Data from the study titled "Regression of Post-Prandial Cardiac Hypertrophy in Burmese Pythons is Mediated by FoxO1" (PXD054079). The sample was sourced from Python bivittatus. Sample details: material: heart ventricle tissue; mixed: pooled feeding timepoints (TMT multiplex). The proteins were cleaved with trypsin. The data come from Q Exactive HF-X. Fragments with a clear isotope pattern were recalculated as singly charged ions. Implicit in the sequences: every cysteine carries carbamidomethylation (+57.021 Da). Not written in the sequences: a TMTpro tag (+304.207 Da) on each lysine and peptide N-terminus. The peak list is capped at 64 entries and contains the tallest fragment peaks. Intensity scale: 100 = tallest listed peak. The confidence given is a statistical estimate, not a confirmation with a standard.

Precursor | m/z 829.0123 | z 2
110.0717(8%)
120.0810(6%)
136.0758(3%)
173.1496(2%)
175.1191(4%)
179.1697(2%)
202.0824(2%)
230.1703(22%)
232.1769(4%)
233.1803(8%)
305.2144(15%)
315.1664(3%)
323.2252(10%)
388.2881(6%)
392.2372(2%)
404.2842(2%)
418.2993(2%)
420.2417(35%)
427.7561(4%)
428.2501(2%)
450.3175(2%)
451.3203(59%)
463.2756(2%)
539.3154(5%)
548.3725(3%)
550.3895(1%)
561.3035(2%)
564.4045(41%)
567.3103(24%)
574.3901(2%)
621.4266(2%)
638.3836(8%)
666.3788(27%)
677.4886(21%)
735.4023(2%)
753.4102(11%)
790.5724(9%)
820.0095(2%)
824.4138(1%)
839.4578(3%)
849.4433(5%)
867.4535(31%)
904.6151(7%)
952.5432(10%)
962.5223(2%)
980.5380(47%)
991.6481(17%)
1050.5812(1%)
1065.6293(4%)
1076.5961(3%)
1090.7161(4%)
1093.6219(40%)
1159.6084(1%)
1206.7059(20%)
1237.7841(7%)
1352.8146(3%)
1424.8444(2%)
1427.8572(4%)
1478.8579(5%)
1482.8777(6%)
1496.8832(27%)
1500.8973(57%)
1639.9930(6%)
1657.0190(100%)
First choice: DFVSNLIIK [99%]
Modifications: only the fixed ones; Elemental formula: C65[13C]14H131N13[15N]4O20; Mass error: -0.4 ppm; Intensity explained: 73%; Bonds covered: 8 of 8; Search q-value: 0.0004; Taxon: Python bivittatus; Measured neutral mass: 1656.010 Da; Order not fixed by the main ion series: none
Fragment ions: y(1)+ = 451.3203; y(2)+ = 564.4045; y(3)+ = 677.4886; y(4)+ = 790.5724; y(5)+ = 904.6151; y(6)+ = 991.6481; y(7)+ = 1090.7161; y(8)+ = 1237.7841; b(1)+ = 420.2417; b(2)+ = 567.3103; b(3)+ = 666.3788; b(4)+ = 753.4102; b(5)+ = 867.4535; b(6)+ = 980.5380; b(7)+ = 1093.6219; b(8)+ = 1206.7059; b(4)-H2O+ = 735.4023; b(5)-H2O+ = 849.4433; b(6)-H2O+ = 962.5223; b(7)-NH3+ = 1076.5961; a(2)+ = 539.3154; a(3)+ = 638.3836; a(5)+ = 839.4578; a(6)+ = 952.5432; a(7)+ = 1065.6293; precursor-H2O++ = 820.0095; precursor+ = 1657.0190; internal SN = 202.0824; internal SNL = 315.1664; internal SNLI = 428.2501; Imm-F = 120.0810; cleaved tag = 305.2144